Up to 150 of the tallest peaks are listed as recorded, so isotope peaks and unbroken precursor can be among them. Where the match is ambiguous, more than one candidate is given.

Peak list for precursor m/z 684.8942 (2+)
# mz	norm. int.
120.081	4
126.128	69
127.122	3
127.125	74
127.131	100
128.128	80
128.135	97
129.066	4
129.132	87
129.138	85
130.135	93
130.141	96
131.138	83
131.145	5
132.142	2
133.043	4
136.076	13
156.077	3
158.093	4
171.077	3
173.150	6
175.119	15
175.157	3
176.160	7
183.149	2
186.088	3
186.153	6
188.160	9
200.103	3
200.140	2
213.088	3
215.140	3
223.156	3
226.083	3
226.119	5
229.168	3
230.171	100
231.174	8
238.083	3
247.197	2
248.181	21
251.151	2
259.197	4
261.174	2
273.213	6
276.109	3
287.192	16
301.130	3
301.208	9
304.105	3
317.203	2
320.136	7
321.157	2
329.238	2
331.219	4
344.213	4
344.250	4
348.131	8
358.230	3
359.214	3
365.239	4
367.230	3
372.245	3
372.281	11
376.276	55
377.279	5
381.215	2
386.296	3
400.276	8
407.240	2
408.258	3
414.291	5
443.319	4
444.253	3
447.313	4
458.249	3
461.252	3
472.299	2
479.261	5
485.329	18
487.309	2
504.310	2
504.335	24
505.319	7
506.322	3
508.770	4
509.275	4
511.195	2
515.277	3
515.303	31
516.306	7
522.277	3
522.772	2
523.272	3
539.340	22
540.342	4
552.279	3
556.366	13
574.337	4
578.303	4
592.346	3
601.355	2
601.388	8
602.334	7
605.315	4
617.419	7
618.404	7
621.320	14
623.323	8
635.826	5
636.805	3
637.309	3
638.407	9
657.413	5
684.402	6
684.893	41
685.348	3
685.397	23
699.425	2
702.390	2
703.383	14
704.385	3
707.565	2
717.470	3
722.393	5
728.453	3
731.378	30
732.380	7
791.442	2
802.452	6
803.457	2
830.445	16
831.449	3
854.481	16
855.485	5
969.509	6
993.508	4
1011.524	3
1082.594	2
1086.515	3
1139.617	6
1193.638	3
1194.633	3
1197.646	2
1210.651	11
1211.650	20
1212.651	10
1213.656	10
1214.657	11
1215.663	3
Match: [TMT6plex]-GIDSEVYK[TMT6plex]
Confidence: 99%
Mods: a TMT 6/10/11-plex tag on the N-terminus and a TMT 6/10/11-plex tag on K8; Precursor mass error: +2.6 ppm; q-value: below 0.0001; Protein: Potassium/sodium hyperpolarization-activated cyclic nucleotide-gated channel 2 (Hcn2, O88703); Organism: Mus musculus; Residues the ladder does not order: none
Peaks accounted for: y1 (376.276); y2 (539.340); y3 (638.407); y5 (854.481); y6 (969.509); y7 (1082.594); b1 (287.192); b2 (400.276); b3 (515.303); b4 (602.334); b5 (731.378); b6 (830.445); b7 (993.508); a1 (259.197); a2 (372.281); a3 (487.309); a4 (574.337); a5 (703.383); a6 (802.452); precursor^2 (684.893); imm(Y) (136.076); intact tag (230.171); tag reporter (126.128); tag reporter (127.122); tag reporter (127.125); tag reporter (127.131); tag reporter (128.128); tag reporter (128.135); tag reporter (129.132); tag reporter (129.138); tag reporter (130.135); tag reporter (130.141); tag reporter (131.138); tag reporter (131.145); tag reporter 13C (132.142); intact tag 13C (231.174); y1 13C (377.279); b3 13C (516.306); y2 13C (540.342); precursor^2 13C (685.397); a5 13C (704.385); b5 13C (732.380); a6 13C (803.457); b6 13C (831.449); y5 13C (855.485)

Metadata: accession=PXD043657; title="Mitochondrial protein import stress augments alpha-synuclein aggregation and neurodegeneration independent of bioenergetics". Derived from Mus musculus. Recorded for this sample: material: spinal cord, Triton X-100 insoluble fraction; extract: 0.5% Triton X-100 insoluble fraction. Proteins were proteolysed with trypsin. The mass spectrometer used for acquisition was Orbitrap Fusion Lumos.